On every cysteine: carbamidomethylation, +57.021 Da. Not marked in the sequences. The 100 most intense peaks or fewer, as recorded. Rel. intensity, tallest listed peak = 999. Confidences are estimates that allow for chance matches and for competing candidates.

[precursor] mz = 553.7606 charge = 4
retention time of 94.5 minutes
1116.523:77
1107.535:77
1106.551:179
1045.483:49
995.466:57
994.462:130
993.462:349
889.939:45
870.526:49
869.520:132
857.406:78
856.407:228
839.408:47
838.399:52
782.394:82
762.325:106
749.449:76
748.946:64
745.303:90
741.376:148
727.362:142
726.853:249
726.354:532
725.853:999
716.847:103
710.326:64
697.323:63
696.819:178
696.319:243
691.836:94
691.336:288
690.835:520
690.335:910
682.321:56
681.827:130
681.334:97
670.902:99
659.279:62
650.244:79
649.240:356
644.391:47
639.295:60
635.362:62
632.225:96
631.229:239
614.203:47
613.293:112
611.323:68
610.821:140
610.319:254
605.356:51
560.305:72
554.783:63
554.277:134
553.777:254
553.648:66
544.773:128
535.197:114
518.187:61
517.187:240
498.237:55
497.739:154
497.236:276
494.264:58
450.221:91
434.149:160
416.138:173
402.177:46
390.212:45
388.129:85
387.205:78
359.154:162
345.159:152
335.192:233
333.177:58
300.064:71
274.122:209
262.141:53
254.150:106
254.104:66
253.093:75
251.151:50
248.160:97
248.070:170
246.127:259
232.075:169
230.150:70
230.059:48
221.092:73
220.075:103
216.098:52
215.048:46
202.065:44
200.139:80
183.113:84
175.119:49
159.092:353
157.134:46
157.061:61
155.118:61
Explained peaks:
  248.16 y2 +TK
  335.19 y3 +S
  450.22 y4 +D
  741.38 y6 +KY
  856.41 y7 +D
  993.46 y8 +H
  497.24 y8^2
  1106.55 y9 +L
  610.32 y10^2 +L
  690.34 y11^2 +C
  725.85 y12^2 +A
  782.39 y13^2 +I
  889.94 y15^2 +TN
  248.07 b2 +CS
  434.15 b3 +W
  535.20 b4 +T
  649.24 b5 +N
  762.33 b6 +I
  230.15 y2-H2O
  838.40 y7-H2O
  544.77 y9-H2O^2
  681.33 y11-H2O^2
  681.83 y11-NH3^2
  716.85 y12-H2O^2
  230.06 b2-H2O
  416.14 b3-H2O
  517.19 b4-H2O
  631.23 b5-H2O
  745.30 b6-NH3
  220.08 a2
  216.10 int. TN
  232.08 int. AC
  246.13 int. CL-CO
  251.15 int. LH
  253.09 int. HD
  274.12 int. CL
  345.16 int. IAC
  387.21 int. CLL
  402.18 int. WTN
  497.74 y8^2+i
  498.24 y8^2+2i
  518.19 b4-H2O+i
  610.82 y10^2+i
  611.32 y10^2+2i
  650.24 b5+i
  690.84 y11^2+i
  691.34 y11^2+2i
  691.84 y11^2+3i
  726.35 y12^2+i
  726.85 y12^2+2i
  839.41 y7-H2O+i
  857.41 y7+i
  994.46 y8+i
  995.47 y8+2i
Top candidate: CSWTNIACLLHDKYDSTK
Reliability: 99%
Molecular formula: C95H146N26O31S2
Calculated mass: 2211.0089 Da
Mass error: +2.0 ppm
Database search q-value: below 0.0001
Measured neutral mass: 2211.013 Da
Order not shown by the fragments: C1-S2, K13-Y14, T17-K18

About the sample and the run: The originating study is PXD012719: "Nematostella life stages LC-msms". This one is from Nematostella vectensis. Digest: trypsin. Spectra from Q Exactive, fragmentation method HCD.